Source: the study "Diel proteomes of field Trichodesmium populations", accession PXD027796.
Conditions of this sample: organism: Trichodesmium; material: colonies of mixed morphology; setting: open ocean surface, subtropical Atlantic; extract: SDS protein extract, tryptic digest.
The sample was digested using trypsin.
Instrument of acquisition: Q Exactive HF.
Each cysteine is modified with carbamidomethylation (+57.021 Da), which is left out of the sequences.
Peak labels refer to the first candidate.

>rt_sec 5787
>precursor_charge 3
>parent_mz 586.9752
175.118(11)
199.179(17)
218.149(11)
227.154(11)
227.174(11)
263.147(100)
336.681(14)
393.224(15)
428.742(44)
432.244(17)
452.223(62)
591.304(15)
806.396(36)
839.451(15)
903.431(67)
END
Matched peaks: 175.12 y1 | 263.15 b4^2 | 336.68 b5^2 | 393.22 b6^2 | 428.74 b7^2 | 452.22 y9^2 | 591.30 b11^2 | 806.40 y8 | 839.45 b7-NH3 | 903.43 y9
Candidate: RRPDFIAPGGNAFGQR - strong
PTMs: none
Formula: C77H119N27O21
Theoretical neutral mass: 1757.9074 Da
Matched intensity: 85%
Bonds covered: 7 of 15
Measured neutral mass: 1757.904 Da